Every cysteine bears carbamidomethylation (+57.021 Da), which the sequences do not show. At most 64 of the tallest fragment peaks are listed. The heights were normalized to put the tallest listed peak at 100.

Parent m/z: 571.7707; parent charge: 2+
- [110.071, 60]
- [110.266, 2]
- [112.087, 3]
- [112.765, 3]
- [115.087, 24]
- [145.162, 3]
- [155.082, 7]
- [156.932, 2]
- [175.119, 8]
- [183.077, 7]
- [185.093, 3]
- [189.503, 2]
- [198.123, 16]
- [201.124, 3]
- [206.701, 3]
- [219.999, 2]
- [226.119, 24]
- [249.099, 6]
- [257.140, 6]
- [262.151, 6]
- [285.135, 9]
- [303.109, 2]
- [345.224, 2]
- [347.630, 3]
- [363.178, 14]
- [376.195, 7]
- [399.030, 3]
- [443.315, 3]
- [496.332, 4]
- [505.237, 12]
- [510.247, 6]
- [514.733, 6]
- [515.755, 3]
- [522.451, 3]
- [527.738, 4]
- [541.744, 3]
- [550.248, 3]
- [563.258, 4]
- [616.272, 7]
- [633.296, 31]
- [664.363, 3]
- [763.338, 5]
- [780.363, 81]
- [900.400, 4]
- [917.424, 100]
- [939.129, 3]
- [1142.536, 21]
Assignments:
| m/z | ion |
|---|---|
| 175.119 | y1 +R |
| 262.151 | y2 +S |
| 376.195 | y3 +N |
| 505.237 | y4 +E |
| 633.296 | y5 +Q |
| 780.363 | y6 +F |
| 917.424 | y7 +H |
| 226.119 | b2 +[+26.0157]-AQ |
| 363.178 | b3 +H |
| 510.247 | b4 +F |
| 616.272 | y5-NH3 |
| 763.338 | y6-NH3 |
| 900.400 | y7-NH3 |
| 514.733 | y8-NH3 2+ |
| 198.123 | a2 |
| 563.258 | p-NH3 2+ |
| 1142.536 | p |
| 257.140 | internal HF-CO |
| 285.135 | internal HF |
| 110.071 | H immonium |
| 112.087 | R-NH3 immonium |
Call: [+26.0157]-AQHFQENSR [0.90]
Modified residues: an acetaldehyde adduct on the N-terminus
Theoretical neutral mass: 1141.5265 Da
Mass error: +0.3 ppm
Share of listed intensity explained: 81%
Cleavages seen: 7 of 8
Stretches of unproven order: A1-Q2

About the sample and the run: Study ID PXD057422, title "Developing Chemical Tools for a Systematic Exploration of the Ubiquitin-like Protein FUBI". Sampled organism(s): Homo sapiens. Protein cleavage by trypsin. Instrument: Orbitrap Exploris 480. The peak lists were processed by MaxQuant, which moves fragments of known charge to their 1+ m/z.